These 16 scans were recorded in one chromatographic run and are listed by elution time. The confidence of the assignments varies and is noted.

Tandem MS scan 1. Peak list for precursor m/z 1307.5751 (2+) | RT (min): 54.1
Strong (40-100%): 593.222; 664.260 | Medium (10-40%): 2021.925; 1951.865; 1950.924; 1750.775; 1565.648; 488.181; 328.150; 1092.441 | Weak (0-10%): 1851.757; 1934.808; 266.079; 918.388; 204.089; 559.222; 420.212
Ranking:
  SYSC[+57.0215]QVTHEGSTVEK[+57.0215]TVAPTEC[+57.0215]S: toss-up
Fragment matches:
- 266.079: y2
- 328.150: internal PTE
- 488.181: internal PTEC[+57.0215]
- 593.222: y5
- 664.260: y6
- 1092.441: b9
- 1565.648: b14
- 1750.775: b15
- 2021.925: b18

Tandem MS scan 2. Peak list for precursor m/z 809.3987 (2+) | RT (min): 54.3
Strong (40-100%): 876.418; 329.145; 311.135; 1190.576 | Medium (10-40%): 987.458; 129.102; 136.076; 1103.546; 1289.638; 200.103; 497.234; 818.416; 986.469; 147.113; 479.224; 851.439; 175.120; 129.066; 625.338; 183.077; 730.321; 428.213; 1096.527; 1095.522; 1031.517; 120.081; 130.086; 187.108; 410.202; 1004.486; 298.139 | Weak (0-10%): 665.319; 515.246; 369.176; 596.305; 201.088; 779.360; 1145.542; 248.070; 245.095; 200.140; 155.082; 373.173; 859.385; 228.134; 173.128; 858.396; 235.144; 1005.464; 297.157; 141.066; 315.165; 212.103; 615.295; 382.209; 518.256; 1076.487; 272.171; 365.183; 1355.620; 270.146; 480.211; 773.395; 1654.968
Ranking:
  EAQVSVQPNFQQDK: near certain
Modified residues: none | Share of listed intensity explained: 68% | Backbone bonds with an ion: 10 of 13 | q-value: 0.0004 | Protein's organism: Homo sapiens | Termini: one end was not made by the enzyme
Fragment matches:
- 120.081: immonium F
- 129.102: y1-H2O
- 130.086: y1-NH3
- 147.113: y1
- 183.077: b2-H2O
- 187.108: internal VS
- 200.103: internal AQ
- 200.140: internal QV-CO
- 201.088: b2
- 212.103: internal PN
- 228.134: internal QV
- 297.157: internal QVS-H2O
- 311.135: b3-H2O
- 315.165: internal QVS
- 329.145: b3
- 373.173: y3-NH3
- 410.202: b4-H2O
- 428.213: b4
- 497.234: b5-H2O
- 515.246: b5
- 518.256: y4
- 596.305: b6-H2O
- 665.319: y5
- 779.360: y6
- 859.385: y7-NH3
- 876.418: y7
- 986.469: y8-H2O
- 987.458: y8-NH3
- 1004.486: y8
- 1103.546: y9
- 1190.576: y10
- 1289.638: y11

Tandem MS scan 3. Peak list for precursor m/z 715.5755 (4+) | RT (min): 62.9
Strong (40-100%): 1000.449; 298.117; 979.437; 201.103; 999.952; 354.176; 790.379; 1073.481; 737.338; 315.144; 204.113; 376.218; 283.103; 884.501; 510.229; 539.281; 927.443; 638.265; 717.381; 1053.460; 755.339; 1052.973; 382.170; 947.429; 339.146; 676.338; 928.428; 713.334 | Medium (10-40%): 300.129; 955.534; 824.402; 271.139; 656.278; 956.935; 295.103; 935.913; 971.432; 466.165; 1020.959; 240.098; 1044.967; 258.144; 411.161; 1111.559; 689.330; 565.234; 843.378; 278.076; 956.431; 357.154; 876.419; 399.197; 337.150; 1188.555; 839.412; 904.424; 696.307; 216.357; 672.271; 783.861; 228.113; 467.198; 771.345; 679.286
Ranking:
  WQEGNVFSC[+57.0215]SVM[+57.0215]HEALHNHYTQK: toss-up
  WQEGNVFSC[+57.0215]SVMH[+57.0215]EALHNHYTQK: long shot
The fragments leave the site open.
Fragment matches (best match):
- 258.144: y2-NH3
- 271.139: internal GNV
- 298.117: b2-NH3
- 315.144: b2
- 376.218: y3
- 539.281: y4
- 676.338: y5
- 689.330: y11^2+
- 696.307: b6-H2O
- 790.379: y6
- 843.378: b7-H2O
- 876.419: y14^2+
- 927.443: y7
- 947.429: y15-H2O^2+
- 956.431: y15^2+
- 956.935: y15^2+ isotope
- 999.952: y16^2+
- 1000.449: y16^2+ isotope
- 1073.481: y17^2+
- 1111.559: y9

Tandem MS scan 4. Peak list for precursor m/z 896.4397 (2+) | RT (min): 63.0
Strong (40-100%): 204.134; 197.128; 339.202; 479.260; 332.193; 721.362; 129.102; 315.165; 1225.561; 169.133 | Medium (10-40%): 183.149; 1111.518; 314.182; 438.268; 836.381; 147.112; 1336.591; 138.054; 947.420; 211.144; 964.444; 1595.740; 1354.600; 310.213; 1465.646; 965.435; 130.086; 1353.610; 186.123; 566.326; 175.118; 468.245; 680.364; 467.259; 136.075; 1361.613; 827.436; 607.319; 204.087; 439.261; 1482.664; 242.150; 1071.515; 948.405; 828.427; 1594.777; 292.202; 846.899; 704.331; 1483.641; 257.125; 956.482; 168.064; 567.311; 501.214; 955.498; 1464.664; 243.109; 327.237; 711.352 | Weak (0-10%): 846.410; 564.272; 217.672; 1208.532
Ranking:
  VPLQQ[+0.9840]NFQDNQFQGK: likely
  VPLQ[+0.9840]QNFQDNQFQGK: long shot
The fragments leave the site open.
Protein's organism: Homo sapiens
Fragment matches (best match):
- 129.102: y1-H2O
- 130.086: y1-NH3
- 147.112: y1
- 169.133: a2
- 183.149: internal PL-CO
- 186.123: y2-H2O
- 197.128: b2
- 204.134: y2
- 211.144: internal PL
- 242.150: internal LQ
- 243.109: internal NQ
- 292.202: b3-H2O
- 310.213: b3
- 314.182: y3-H2O
- 315.165: y3-NH3
- 332.193: y3
- 339.202: internal PLQ
- 438.268: b4
- 468.245: internal PLQQ[+0.9840]
- 479.260: y4
- 567.311: b5
- 607.319: y5
- 704.331: y6-NH3
- 721.362: y6
- 828.427: b7
- 836.381: y7
- 846.899: y14^2+
- 947.420: y8-NH3
- 956.482: b8
- 964.444: y8
- 1071.515: b9
- 1111.518: y9
- 1208.532: y10-NH3
- 1225.561: y10
- 1336.591: y11-H2O
- 1354.600: y11
- 1464.664: y12-H2O
- 1465.646: y12-NH3
- 1482.664: y12
- 1595.740: y13

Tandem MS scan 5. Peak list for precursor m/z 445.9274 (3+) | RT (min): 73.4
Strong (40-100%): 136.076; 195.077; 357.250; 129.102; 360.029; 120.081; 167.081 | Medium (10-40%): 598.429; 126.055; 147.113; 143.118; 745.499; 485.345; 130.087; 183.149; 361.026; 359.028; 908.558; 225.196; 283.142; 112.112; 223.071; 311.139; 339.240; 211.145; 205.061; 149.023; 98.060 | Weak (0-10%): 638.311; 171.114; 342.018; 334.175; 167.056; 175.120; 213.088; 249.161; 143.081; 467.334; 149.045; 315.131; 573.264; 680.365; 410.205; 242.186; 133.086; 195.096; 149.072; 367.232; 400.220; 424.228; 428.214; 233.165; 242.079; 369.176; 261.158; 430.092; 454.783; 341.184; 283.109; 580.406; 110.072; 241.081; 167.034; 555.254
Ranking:
  [+42.0106]-QSGLYFIKPLK: likely
Fragment matches:
- 120.081: immonium F
- 129.102: y1-H2O
- 130.087: y1-NH3
- 136.076: immonium Y
- 143.081: a1
- 147.113: y1
- 241.081: b2-NH3
- 242.186: y2-H2O
- 315.131: b3
- 334.175: internal GLY
- 339.240: y3-H2O
- 357.250: y3
- 400.220: a4
- 410.205: b4-H2O
- 428.214: b4
- 454.783: y7^2+
- 467.334: y4-H2O
- 485.345: y4
- 573.264: b5-H2O
- 598.429: y5
- 745.499: y6
- 908.558: y7

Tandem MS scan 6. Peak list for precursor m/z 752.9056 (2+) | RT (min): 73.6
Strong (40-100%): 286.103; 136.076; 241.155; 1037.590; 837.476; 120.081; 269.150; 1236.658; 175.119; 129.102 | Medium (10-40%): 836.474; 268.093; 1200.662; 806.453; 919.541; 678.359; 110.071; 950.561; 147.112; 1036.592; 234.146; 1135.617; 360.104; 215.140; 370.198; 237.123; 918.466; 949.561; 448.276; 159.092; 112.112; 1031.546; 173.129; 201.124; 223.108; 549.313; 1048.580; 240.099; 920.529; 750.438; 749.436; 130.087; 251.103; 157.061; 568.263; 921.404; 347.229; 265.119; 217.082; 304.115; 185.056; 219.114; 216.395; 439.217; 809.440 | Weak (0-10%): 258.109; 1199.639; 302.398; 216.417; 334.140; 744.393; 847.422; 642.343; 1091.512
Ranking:
  [+26.0157]-ELTSELKENFIR: likely
Fragment matches:
- 120.081: immonium F
- 175.119: y1
- 241.155: a2
- 269.150: b2
- 370.198: b3
- 439.217: b4-H2O
- 549.313: y4
- 568.263: b5-H2O
- 678.359: y5
- 744.393: p-NH3^2+
- 806.453: y6
- 809.440: b7-H2O
- 919.541: y7
- 1031.546: y8-NH3
- 1048.580: y8
- 1135.617: y9
- 1236.658: y10

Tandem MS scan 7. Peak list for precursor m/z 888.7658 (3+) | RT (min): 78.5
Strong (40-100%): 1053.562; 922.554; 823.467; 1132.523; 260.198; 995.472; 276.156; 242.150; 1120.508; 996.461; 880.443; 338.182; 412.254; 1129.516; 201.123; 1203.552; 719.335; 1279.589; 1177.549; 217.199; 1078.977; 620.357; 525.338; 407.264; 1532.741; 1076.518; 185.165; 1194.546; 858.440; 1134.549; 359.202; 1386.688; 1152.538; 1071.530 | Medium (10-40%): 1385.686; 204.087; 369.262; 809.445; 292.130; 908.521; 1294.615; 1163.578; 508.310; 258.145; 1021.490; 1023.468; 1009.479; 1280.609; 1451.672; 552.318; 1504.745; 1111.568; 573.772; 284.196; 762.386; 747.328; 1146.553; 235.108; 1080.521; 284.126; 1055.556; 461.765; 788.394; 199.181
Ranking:
  LVRPE[+14.0157]VDVMC[+57.0215]TAFHDNEETFLK: toss-up
  LVRPEVD[+14.0157]VMC[+57.0215]TAFHDNEETFLK: long shot
The fragments leave the site open.
Fragment matches (best match):
- 185.165: a2
- 260.198: y2
- 369.262: b3
- 407.264: y3
- 461.765: b8^2+
- 508.310: y4
- 823.467: b7
- 880.443: y7
- 995.472: y8
- 1053.562: b9
- 1078.977: b18^2+
- 1120.508: b19-H2O^2+
- 1129.516: b19^2+
- 1132.523: y9
- 1194.546: b20-NH3^2+
- 1279.589: y10
- 1385.686: b12
- 1386.688: b12 isotope
- 1451.672: y12
- 1532.741: b13

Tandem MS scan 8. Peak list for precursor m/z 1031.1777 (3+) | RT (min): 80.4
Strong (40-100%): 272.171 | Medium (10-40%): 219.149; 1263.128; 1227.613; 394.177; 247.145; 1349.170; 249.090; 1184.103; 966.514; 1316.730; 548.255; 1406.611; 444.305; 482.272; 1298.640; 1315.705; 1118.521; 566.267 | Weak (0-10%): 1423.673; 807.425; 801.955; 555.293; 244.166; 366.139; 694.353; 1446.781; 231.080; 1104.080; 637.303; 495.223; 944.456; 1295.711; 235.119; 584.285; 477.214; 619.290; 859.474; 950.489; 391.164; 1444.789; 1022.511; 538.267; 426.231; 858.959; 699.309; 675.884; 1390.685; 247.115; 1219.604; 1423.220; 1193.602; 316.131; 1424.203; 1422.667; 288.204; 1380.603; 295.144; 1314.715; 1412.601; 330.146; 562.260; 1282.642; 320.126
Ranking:
  FVM[+15.9949]TAASC[+57.0215]FQSQNPGVSTVVLGAYDLRR at M+1: very likely
Modified residues: oxidation on M3 and carbamidomethylation on C8 | Share of listed intensity explained: 50% | Backbone bonds with an ion: 12 of 27 | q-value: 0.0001 | Protein's organism: Homo sapiens
Fragment matches:
- 219.149: a2
- 231.080: internal M[+15.9949]T-H2O
- 247.145: b2
- 249.090: internal M[+15.9949]T
- 320.126: internal M[+15.9949]TA
- 391.164: internal M[+15.9949]TAA
- 394.177: b3
- 444.305: y3
- 477.214: b4-H2O
- 482.272: y8^2+
- 495.223: b4
- 538.267: a5
- 548.255: b5-H2O
- 566.267: b5
- 619.290: b6-H2O
- 637.303: b6
- 801.955: y15^2+
- 858.959: y16^2+
- 966.514: y18^2+
- 1104.080: y20^2+
- 1184.103: y21^2+
- 1227.613: y22^2+
- 1263.128: y23^2+
- 1298.640: y24^2+
- 1349.170: y25^2+
- 1390.685: y26-CH4SO^2+
- 1422.667: y26^2+

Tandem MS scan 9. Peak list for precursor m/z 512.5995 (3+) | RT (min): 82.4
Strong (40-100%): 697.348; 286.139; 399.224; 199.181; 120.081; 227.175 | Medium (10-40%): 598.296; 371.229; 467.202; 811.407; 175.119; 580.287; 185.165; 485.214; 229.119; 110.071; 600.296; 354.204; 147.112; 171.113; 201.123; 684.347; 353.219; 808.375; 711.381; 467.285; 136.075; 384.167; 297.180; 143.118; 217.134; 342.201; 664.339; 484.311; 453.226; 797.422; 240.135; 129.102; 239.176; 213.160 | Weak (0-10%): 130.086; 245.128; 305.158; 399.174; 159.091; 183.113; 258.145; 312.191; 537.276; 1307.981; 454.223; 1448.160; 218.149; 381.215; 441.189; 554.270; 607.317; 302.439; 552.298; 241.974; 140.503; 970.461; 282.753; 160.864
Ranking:
  [+26.0157]-YGHTLIQPFMFR: very likely
Modified residues: an acetaldehyde adduct on the N-terminus | Share of listed intensity explained: 34% | Backbone bonds with an ion: 8 of 11 | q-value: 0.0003 | Protein's organism: Homo sapiens
Fragment matches:
- 110.071: immonium H
- 120.081: immonium F
- 136.075: immonium Y
- 175.119: y1
- 305.158: y2-NH3
- 384.167: b3
- 453.226: y3
- 467.202: b4-H2O
- 485.214: b4
- 580.287: b5-H2O
- 598.296: b5
- 600.296: y4
- 697.348: y5
- 711.381: b6
- 808.375: y6-NH3

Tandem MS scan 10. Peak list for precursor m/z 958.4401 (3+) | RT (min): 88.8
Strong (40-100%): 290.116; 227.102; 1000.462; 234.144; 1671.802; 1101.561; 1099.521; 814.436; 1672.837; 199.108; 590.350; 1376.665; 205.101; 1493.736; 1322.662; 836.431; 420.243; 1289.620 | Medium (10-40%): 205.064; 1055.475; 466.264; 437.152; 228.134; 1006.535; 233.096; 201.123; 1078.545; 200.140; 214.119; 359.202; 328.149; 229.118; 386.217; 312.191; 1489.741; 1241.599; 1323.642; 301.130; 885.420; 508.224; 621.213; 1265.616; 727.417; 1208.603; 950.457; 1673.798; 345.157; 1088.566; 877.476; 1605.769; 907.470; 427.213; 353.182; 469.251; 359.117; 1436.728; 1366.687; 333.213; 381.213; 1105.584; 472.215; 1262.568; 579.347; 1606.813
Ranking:
  TMGM[+15.9949]VNIFN[+0.9840]GDADLSGMTWSHGLSVSK at M+1: very likely
Modified residues: oxidation on M4 and deamidation on N9 | Share of listed intensity explained: 31% | Backbone bonds with an ion: 14 of 26 | Protein's organism: Homo sapiens
Fragment matches:
- 205.101: a2
- 233.096: b2
- 234.144: y2
- 290.116: b3
- 333.213: y3
- 359.117: internal N[+0.9840]GDA
- 420.243: y4
- 437.152: b4
- 590.350: y6
- 727.417: y7
- 814.436: y8
- 1055.475: y20^2+
- 1101.561: y10
- 1289.620: y12
- 1376.665: y13
- 1489.741: y14

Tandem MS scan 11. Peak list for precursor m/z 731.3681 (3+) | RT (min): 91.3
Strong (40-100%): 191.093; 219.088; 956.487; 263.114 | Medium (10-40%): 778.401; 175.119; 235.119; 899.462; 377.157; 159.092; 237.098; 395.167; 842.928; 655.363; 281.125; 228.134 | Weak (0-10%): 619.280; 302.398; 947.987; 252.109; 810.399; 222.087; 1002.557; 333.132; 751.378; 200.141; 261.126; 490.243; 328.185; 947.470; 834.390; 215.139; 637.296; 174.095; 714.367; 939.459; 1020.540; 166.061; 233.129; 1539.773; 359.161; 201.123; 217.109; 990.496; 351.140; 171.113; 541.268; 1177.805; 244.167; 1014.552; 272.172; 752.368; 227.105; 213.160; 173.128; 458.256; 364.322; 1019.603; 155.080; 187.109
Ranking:
  [+42.0106]-THNLEPYFESFINNLRR: toss-up
Fragment matches:
- 175.119: y1
- 200.141: internal NL-CO
- 227.105: internal EP
- 228.134: internal NL
- 233.129: internal PY-CO
- 252.109: internal HN
- 261.126: internal PY
- 263.114: b2-H2O
- 281.125: b2
- 328.185: y5-NH3^2+
- 359.161: b6-NH3^2+
- 377.157: b3-H2O
- 395.167: b3
- 458.256: y7-NH3^2+
- 490.243: b4-H2O
- 619.280: b5-H2O
- 637.296: b5
- 655.363: y5-NH3
- 778.401: y12^2+
- 842.928: y13^2+
- 899.462: y14^2+
- 947.987: y15-NH3^2+
- 956.487: y15^2+
- 1002.557: y8-NH3

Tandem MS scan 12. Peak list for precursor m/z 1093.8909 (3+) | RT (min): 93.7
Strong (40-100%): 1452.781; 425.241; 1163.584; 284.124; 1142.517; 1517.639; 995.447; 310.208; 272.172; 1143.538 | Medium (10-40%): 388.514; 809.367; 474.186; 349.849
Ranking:
  TVLEIDTPKVEQVPIVDIM[+15.9949]FNDFGEASQK at M+1: toss-up
Fragment matches:
- 425.241: b4-H2O
- 995.447: y9
- 1142.517: y10
- 1452.781: b13
- 1517.639: y13

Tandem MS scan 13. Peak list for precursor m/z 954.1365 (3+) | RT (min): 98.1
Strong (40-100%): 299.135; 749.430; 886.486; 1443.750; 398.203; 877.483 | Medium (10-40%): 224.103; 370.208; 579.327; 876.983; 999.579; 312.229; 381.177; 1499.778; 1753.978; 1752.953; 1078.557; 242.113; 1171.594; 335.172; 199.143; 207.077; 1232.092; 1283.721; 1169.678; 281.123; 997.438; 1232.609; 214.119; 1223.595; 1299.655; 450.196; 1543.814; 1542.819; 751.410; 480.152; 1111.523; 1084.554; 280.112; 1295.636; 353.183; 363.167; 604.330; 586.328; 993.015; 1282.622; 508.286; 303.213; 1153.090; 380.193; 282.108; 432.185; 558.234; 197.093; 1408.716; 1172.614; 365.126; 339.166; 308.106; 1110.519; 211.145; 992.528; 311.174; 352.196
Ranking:
  [+42.0106]-QAGVC[+57.0215]FGDSGSPLVC[+57.0215]NGLIHGIASFVR: likely
Fragment matches:
- 211.145: internal PL
- 214.119: a2
- 224.103: b2-H2O
- 242.113: b2
- 280.112: internal C[+57.0215]F-CO
- 281.123: b3-H2O
- 282.108: b3-NH3
- 299.135: b3
- 308.106: internal C[+57.0215]F
- 365.126: internal C[+57.0215]FG
- 370.208: a4
- 380.193: b4-H2O
- 381.177: b4-NH3
- 398.203: b4
- 480.152: internal C[+57.0215]FGD
- 508.286: y4
- 558.234: b5
- 579.327: y5
- 749.430: y7
- 876.983: y16^2+
- 877.483: y16^2+ isotope
- 886.486: y8
- 992.528: y19^2+
- 999.579: y9
- 1078.557: y21^2+
- 1169.678: y11
- 1223.595: y23-NH3^2+
- 1232.092: y23^2+
- 1283.721: y12
- 1443.750: y13
- 1542.819: y14
- 1543.814: y14 isotope
- 1752.953: y16

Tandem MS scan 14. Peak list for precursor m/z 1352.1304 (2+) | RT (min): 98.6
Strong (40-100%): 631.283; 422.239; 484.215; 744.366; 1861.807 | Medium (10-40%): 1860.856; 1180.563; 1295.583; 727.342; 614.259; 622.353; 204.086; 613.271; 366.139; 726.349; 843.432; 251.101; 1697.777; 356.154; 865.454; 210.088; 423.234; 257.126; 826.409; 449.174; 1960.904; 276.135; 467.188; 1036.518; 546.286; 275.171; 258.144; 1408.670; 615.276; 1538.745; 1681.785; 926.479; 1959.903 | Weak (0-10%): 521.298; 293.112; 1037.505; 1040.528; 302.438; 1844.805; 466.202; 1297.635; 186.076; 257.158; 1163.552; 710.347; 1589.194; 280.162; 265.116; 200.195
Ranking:
  [+42.0106]-ANQQFLVYC[+57.0215]EIDGSGNGWTVFQK: likely
Fragment matches:
- 210.088: b2-H2O
- 257.126: internal QQ
- 257.158: y2-H2O
- 258.144: y2-NH3
- 275.171: y2
- 276.135: internal QF
- 356.154: b3
- 422.239: y3
- 466.202: b4-H2O
- 467.188: b4-NH3
- 484.215: b4
- 521.298: y4
- 613.271: b5-H2O
- 614.259: b5-NH3
- 622.353: y5
- 631.283: b5
- 726.349: b6-H2O
- 727.342: b6-NH3
- 744.366: b6
- 826.409: b7-NH3
- 843.432: b7
- 865.454: y7
- 1036.518: y9
- 1163.552: y11-NH3
- 1180.563: y11
- 1295.583: b10
- 1408.670: b11
- 1697.777: y15
- 1860.856: y16
- 1959.903: y17
- 1960.904: y17 isotope

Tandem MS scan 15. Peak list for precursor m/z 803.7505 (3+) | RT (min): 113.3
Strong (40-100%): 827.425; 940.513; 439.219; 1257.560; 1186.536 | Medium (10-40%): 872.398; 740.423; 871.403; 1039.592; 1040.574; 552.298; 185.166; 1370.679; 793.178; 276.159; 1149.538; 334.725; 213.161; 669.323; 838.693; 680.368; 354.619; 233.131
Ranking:
  [+42.0106]-VNHLYSDLSDALVIFQLYEK: long shot
Fragment matches:
- 185.166: internal LV-CO
- 213.161: internal LV
- 276.159: y2
- 439.219: y3
- 552.298: y4
- 669.323: b5
- 680.368: y5
- 827.425: y6
- 871.403: b7
- 940.513: y7
- 1039.592: y8
- 1186.536: b10
- 1257.560: b11
- 1370.679: b12

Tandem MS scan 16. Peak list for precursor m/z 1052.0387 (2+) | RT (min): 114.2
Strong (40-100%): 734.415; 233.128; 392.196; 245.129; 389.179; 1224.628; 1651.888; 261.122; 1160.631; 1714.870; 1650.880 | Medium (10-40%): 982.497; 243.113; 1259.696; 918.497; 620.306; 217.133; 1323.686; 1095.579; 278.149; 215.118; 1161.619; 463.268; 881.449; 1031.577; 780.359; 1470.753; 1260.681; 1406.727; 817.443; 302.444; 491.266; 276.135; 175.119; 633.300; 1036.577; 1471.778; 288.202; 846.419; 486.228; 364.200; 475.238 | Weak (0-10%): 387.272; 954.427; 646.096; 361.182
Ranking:
  [+42.0106]-AFQPFFVELTM[+15.9949]PYSVIR: very likely
Modified residues: acetylation on the N-terminus and oxidation on M11 | Share of listed intensity explained: 82% | Backbone bonds with an ion: 13 of 16 | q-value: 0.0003
Fragment matches:
- 175.119: y1
- 217.133: internal PF-CO
- 233.128: a2
- 243.113: b2-H2O
- 245.129: internal PF
- 261.122: b2
- 276.135: internal FQ
- 288.202: y2
- 361.182: a3
- 387.272: y3
- 389.179: b3
- 392.196: internal PFF
- 486.228: b4
- 491.266: internal PFFV
- 620.306: internal PFFVE
- 633.300: b5
- 734.415: y6
- 780.359: b6
- 881.449: y7
- 918.497: y8-CH4SO
- 982.497: y8
- 1031.577: y9-CH4SO
- 1095.579: y9
- 1160.631: y10-CH4SO
- 1224.628: y10
- 1259.696: y11-CH4SO
- 1323.686: y11
- 1470.753: y12
- 1650.880: y14-CH4SO
- 1651.888: y14-CH4SO isotope
- 1714.870: y14

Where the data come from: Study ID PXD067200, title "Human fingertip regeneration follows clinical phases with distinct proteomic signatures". The sample derives from Homo sapiens. Experimental condition: material: wound fluid; clinical group: fingertip amputation wound; treatment: silicone finger cap. enzyme=trypsin. Instrument used: Q Exactive HF.